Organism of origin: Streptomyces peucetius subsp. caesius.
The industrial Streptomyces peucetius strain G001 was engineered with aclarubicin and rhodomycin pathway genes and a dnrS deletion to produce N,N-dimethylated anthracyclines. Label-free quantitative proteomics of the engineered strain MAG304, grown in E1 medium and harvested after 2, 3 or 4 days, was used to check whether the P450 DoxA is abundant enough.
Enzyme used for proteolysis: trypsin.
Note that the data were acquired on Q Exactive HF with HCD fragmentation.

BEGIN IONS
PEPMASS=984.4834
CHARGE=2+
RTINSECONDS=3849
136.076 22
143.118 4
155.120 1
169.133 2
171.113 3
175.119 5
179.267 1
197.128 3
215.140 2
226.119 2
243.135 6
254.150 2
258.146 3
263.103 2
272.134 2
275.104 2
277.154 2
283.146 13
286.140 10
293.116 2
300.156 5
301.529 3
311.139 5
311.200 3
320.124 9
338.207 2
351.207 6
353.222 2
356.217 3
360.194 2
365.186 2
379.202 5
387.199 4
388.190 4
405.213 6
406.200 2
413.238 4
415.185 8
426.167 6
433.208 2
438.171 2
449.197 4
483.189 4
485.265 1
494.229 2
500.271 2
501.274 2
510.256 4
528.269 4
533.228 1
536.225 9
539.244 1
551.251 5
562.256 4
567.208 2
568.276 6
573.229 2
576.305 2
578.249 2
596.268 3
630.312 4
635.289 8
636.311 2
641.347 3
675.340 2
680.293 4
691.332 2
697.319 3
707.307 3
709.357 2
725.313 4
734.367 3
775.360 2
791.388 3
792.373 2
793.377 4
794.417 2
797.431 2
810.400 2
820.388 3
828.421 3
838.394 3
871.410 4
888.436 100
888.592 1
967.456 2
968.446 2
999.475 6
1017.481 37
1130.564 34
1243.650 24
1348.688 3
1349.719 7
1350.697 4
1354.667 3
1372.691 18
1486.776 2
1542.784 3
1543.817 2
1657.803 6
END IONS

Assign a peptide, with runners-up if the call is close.
YFDGLELLEPGVVSC[Carbamidomethyl]NR - very high

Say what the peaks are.
175.119 [y1 +R] | 449.197 [y3 +C[Carbamidomethyl]N] | 536.225 [y4 +S] | 635.289 [y5 +V] | 734.367 [y6 +V] | 791.388 [y7 +G] | 888.436 [y8 +P] | 1017.481 [y9 +E] | 1130.564 [y10 +L] | 1243.650 [y11 +L] | 1372.691 [y12 +E] | 1542.784 [y14 +GL] | 1657.803 [y15 +D] | 311.139 [b2 +YF] | 426.167 [b3 +D] | 483.189 [b4 +G] | 596.268 [b5 +L] | 725.313 [b6 +E] | 838.394 [b7 +L] | 272.134 [y2-17] | 871.410 [y8-17] | 999.475 [y9-18] | 1354.667 [y12-18] | 707.307 [b6-18] | 820.388 [b7-18] | 283.146 [a2] | 568.276 [a5] | 697.319 [a6] | 810.400 [a7] | 143.118 [internal GL-28] | 171.113 [internal GL] | 215.140 [internal LE-28] | 243.135 [internal LE] | 254.150 [internal PGV] | 263.103 [internal FD] | 286.140 [internal DGL] | 300.156 [internal GLE] | 320.124 [internal FDG] | 338.207 [internal LEL-18] | 353.222 [internal PGVV] | 356.217 [internal LEL] | 413.238 [internal GLEL] | 415.185 [internal DGLE] | 433.208 [internal FDGL] | 136.076 [immonium Y]

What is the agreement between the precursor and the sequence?
theoretical_mz=984.4802; error=+3.2 ppm.

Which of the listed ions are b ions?
b2, b3, b4, b5, b6 and b7.

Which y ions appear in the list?
y1, y3, y4, y5, y6, y7, y8, y9, y10, y11, y12, y14 and y15.